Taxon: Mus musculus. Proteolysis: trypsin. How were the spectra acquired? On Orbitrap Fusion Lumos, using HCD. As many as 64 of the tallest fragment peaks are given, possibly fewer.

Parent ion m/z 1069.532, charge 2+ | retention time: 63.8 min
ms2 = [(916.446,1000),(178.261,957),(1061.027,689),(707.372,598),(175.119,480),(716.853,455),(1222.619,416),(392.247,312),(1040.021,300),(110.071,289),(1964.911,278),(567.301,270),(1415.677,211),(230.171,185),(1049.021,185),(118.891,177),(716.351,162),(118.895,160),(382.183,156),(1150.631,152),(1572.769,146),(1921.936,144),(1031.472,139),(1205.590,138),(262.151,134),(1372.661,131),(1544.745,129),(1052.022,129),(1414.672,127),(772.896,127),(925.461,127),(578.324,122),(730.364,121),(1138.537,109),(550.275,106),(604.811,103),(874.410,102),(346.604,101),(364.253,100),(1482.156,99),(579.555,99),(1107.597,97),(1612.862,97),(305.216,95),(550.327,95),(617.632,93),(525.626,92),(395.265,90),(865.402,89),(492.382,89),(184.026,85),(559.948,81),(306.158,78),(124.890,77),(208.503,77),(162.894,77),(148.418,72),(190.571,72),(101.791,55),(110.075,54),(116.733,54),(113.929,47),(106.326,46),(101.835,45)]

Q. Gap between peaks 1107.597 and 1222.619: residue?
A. Subtraction gives 115.022, which matches the residue mass of aspartate (D) (115.027).

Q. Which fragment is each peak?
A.
y1 +R	175.119
y2 +S	262.151
y5 +PAH	567.301
y6 +Y	730.364
y7 +W	916.446
y8 +D	1031.472
y11²⁺ +PFR	716.351
b1 +(+304.21)-S	392.247
b2 +W	578.324
b3 +E	707.372
b6 +PFR	1107.597
b7 +D	1222.619
y3-NH3	382.183
y5-NH3	550.275
y11-NH3	1414.672
y13-NH3²⁺	865.402
b7-NH3	1205.590
a1	364.253
a2	550.327
precursor-NH3²⁺	1061.027
PAH internal	306.158
imm(H)	110.071
cleaved tag	305.216
y11-NH3 13C	1415.677

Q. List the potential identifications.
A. {"(+304.21)-SWEPFRDWYPAHSR": "99%"}